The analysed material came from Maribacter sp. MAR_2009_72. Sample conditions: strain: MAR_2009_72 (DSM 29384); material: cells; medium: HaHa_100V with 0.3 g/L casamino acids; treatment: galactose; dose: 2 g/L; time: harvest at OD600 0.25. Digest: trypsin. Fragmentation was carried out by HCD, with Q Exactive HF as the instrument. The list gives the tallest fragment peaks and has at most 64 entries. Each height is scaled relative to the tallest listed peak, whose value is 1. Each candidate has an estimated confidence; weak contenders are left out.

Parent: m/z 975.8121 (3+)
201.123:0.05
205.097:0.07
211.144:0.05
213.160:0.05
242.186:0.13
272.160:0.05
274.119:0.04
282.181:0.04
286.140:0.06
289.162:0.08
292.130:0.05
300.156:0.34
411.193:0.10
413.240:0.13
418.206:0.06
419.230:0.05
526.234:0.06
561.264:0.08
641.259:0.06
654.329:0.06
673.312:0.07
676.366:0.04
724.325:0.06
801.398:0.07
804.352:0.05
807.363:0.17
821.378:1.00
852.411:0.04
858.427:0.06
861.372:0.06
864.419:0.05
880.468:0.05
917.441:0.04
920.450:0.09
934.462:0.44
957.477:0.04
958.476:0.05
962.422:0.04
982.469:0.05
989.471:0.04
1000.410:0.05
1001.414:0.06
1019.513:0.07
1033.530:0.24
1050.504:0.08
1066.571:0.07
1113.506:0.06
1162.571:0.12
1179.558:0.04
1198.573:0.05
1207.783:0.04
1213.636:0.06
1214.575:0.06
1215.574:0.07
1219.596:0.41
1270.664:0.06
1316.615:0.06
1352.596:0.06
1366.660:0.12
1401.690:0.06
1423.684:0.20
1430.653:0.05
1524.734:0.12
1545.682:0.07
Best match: DAILKPGGWQFGMTGFGEVLPYE[Methyl]ENR
How sure: medium
Alternative assignments: DAILKPGGWQFGMTGFGEVLPYEE[Methyl]NR (very low)
Precursor neutral mass: 2924.414 Da
Annotation for the leading candidate:
205.097 internal FG
211.144 internal LP
213.160 internal VL
242.186 internal LK
272.160 a3
286.140 internal GEV
289.162 y2
300.156 b3
411.193 y6^2+
413.240 b4
418.206 y3
561.264 y4
673.312 internal PGGWQF
724.325 y5
804.352 y6-NH3
821.378 y6
917.441 y7-NH3
934.462 y7
1033.530 y8
1066.571 b10
1162.571 y9
1213.636 b11
1219.596 y10
1270.664 b12
1366.660 y11
1401.690 b13
1423.684 y12
1524.734 y13